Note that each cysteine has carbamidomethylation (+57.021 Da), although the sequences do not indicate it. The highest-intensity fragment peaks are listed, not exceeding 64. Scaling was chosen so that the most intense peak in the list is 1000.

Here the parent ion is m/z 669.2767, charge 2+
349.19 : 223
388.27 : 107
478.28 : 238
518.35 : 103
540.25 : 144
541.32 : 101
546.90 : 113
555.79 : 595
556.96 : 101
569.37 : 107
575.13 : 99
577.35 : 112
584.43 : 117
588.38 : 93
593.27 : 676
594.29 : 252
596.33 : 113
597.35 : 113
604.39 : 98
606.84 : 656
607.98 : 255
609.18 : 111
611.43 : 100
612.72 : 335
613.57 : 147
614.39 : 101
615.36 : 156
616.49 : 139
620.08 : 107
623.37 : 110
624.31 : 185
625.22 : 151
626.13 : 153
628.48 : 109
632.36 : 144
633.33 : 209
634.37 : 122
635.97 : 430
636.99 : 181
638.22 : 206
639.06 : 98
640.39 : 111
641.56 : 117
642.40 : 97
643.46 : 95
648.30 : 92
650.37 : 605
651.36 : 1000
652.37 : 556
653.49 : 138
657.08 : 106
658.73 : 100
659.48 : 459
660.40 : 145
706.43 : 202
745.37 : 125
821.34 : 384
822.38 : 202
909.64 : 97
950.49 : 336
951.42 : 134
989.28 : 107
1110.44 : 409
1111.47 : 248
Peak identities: 349.19: y2 | 478.28: y3 | 593.27: y4 | 706.43: y5 | 821.34: y6 | 950.49: y7 | 1110.44: y8 | 555.79: y8(2+) | 612.72: y9(2+) | 388.27: b3 | 632.36: b5 | 745.37: b6 | 594.29: y4 M+1 | 822.38: y6 M+1 | 951.42: y7 M+1 | 1111.47: y8 M+1
Proposed sequence: LNCEDIDECR[+14.0157]
Estimated probability: 0.60
Alternative assignments: LNCEDIDE[+14.0157]CR, probability 0.25; another sequence or form, probability 0.15
Source protein: EGF-containing fibulin-like extracellular matrix protein 1 (EFEMP1, Q12805)
Measured neutral mass: 1336.539 Da

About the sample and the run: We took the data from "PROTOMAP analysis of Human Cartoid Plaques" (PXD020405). organism=Homo sapiens. The study compares the proteome of ruptured (ulcerated) regions of human carotid atherosclerotic plaques with stable plaque tissue from the same specimens, using the PROTOMAP approach. Sample details: material: carotid atherosclerotic plaque tissue; clinical group: carotid atherosclerosis; method: SDS-PAGE in-gel tryptic digest, label-free LC-MS/MS; fraction: gel band 6. Enzymatic digestion was performed using trypsin. Ions fragmented via CID. The fragment scans are low resolution (about ±0.5 m/z).